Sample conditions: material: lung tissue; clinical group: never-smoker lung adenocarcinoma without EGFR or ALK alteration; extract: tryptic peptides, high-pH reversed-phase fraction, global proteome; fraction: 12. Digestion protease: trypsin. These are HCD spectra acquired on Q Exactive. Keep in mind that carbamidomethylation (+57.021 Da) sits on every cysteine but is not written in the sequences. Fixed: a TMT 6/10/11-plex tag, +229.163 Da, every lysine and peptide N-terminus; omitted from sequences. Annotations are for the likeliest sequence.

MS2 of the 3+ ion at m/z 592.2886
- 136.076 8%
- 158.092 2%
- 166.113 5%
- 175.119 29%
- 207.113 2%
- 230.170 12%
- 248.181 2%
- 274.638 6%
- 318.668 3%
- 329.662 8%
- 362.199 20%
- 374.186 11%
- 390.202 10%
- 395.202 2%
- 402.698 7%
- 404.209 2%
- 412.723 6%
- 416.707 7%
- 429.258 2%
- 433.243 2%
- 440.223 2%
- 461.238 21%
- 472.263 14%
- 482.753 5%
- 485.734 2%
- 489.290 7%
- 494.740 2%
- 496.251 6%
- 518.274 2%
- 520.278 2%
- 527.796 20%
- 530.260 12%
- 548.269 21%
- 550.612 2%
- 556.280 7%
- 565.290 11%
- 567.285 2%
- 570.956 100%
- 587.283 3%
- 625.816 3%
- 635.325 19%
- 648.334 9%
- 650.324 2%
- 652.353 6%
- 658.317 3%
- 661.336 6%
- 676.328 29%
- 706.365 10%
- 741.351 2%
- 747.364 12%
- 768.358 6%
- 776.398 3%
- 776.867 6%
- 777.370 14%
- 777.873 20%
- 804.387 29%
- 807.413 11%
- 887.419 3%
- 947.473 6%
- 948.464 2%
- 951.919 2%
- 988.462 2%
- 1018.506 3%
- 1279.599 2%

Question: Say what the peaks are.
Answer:
- y(1) +R, 175.119
- y(2)(2+) +R, 166.113
- y(4) +GT, 489.290
- y(5) +Y, 652.353
- y(6)(2+) +A, 362.199
- y(7)(2+) +T, 412.723
- b(1) +C, 390.202
- b(2) +A, 461.238
- b(3) +S, 548.269
- b(4) +Q, 676.328
- b(5) +A, 747.364
- b(6) +G, 804.387
- y(1)-17, 158.092
- y(4)-17, 472.263
- y(5)-17, 635.325
- y(6)-17, 706.365
- y(7)-17, 807.413
- y(7)-17(2+), 404.209
- b(3)-18, 530.260
- b(4)-18, 658.317
- b(7)-64, 887.419
- b(11)-64, 1279.599
- a(2), 433.243
- a(3), 520.278
- a(4), 648.334
- prec-64(3+), 570.956
- Imm-Y, 136.076
- intact tag, 230.170

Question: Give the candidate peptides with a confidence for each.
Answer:
  CASQAGM[Oxidation]TAYGTRR, 99%

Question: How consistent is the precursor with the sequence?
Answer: With a calculated m/z of 592.2891, the error comes to -0.8 ppm.